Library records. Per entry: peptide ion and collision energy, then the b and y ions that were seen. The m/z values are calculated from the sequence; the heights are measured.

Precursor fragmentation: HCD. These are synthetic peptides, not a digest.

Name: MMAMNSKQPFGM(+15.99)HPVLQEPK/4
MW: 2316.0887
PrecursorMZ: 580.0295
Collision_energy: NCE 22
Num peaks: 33
244.166 4 y2+
263.088 16 b2+
334.125 4 b3+
397.672 1 b7++
405.740 5 y7++
461.701 3 b8++
465.166 1 b4+
465.908 6 y12+++
474.269 1 y8++
503.215 1 b13+++
508.594 1 y13+++
510.227 1 b9++
551.292 1 y14+++
579.209 1 b5+
614.351 1 y5+
618.317 7 y16+++
648.970 1 b17+++
649.832 2 y11++
661.997 11 y17+++
666.241 1 b6+
685.677 100 y18+++
691.984 1 b18+++
698.358 21 y12++
729.357 45 y19+++
762.387 2 y13++
794.336 3 b7+
810.472 2 y7+
826.435 1 y14++
869.951 1 y15++
922.394 2 b8+
926.972 1 y16++
972.951 1 b17++
992.493 1 y17++

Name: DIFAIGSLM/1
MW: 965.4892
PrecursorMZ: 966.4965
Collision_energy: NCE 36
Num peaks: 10
150.058 5 y1+
229.118 39 b2+
263.142 5 y2+
376.187 100 b3+
407.196 1 y4+
447.224 77 b4+
520.280 2 y5+
560.308 6 b5+
617.329 3 b6+
704.361 4 b7+

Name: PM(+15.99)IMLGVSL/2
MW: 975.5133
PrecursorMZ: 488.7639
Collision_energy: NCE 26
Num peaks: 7
132.102 100 y1+
219.134 82 y2+
245.095 11 b2+
489.220 40 b4+
659.326 32 b6+
758.394 27 b7+
845.426 10 b8+

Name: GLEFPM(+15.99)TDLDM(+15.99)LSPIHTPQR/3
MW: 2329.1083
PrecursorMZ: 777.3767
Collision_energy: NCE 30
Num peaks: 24
171.113 76 b2+
175.119 7 y1+
300.155 68 b3+
319.672 3 y5++
400.230 26 y3+
424.741 14 y7++
447.224 9 b4+
468.257 2 y8++
501.278 19 y4+
598.316 6 y10++
638.337 14 y5+
655.830 3 y11++
712.372 6 y12++
751.421 2 y6+
769.885 7 y13++
820.409 17 y14++
848.474 39 y7+
893.927 8 y15++
935.506 16 y8+
942.453 100 y16++
1015.987 17 y17++
1080.509 3 y18++
1195.625 7 y10+
1310.652 6 y11+

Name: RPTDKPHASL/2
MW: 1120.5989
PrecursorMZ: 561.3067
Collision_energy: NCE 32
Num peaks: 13
110.071 3 H immonium
219.134 5 y2+
254.161 4 b2+
416.725 63 b7++
427.230 6 y4+
452.243 100 b8++
470.236 31 b4+
495.759 34 b9++
524.283 10 y5+
598.331 19 b5+
652.378 6 y6+
832.442 12 b7+
965.505 5 y9+